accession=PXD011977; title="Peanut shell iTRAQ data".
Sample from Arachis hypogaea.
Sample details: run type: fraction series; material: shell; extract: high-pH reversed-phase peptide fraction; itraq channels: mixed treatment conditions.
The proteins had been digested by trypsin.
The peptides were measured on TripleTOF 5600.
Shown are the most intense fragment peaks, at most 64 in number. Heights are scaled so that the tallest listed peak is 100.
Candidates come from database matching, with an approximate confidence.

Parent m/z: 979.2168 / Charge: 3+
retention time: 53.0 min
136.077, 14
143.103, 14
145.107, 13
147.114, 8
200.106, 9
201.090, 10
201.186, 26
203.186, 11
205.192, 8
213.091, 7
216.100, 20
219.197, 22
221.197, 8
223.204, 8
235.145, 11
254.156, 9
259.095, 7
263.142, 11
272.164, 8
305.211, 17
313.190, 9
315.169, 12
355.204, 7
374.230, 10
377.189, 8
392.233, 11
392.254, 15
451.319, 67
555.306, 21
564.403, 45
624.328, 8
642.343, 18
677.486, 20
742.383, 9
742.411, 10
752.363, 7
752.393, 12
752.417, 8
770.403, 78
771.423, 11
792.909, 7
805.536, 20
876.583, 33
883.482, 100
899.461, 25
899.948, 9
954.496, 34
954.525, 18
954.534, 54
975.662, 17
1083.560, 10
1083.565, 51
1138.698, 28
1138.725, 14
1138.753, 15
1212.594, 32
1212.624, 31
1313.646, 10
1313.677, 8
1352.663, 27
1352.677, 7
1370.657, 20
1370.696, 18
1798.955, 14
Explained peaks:
| m/z | ion |
|---|---|
| 451.319 | y1 +K(itraq8) |
| 564.403 | y2 +L |
| 677.486 | y3 +L |
| 805.536 | y4 +Q |
| 876.583 | y5 +A |
| 975.662 | y6 +V |
| 1138.725 | y7 +Y |
| 555.306 | b2 +(itraq8)-SY |
| 642.343 | b3 +S |
| 770.403 | b4 +Q |
| 883.482 | b5 +L |
| 954.525 | b6 +A |
| 1083.560 | b7 +E |
| 1212.594 | b8 +E |
| 1313.646 | b9 +T |
| 1370.657 | b10 +G |
| 624.328 | b3-H2O |
| 752.393 | b4-H2O |
| 1352.663 | b10-H2O |
| 259.095 | int EE |
| 313.190 | int QLA |
| 136.077 | imm Y |
| 305.211 | whole tag |
Rank 1: (itraq8)-SYSQLAEETGLTNVYVAQLLK(itraq8)
Assignment confidence: confident
Alternative assignments: none found
Calculated monoisotopic mass: 2934.6164 Da
Precursor error: +4.2 ppm
Matched intensity: 50%
Backbone bonds with an ion: 16 of 20
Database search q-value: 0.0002
Observed mass: 2934.629 Da
Order taken from the database: S1-Y2, L11-V14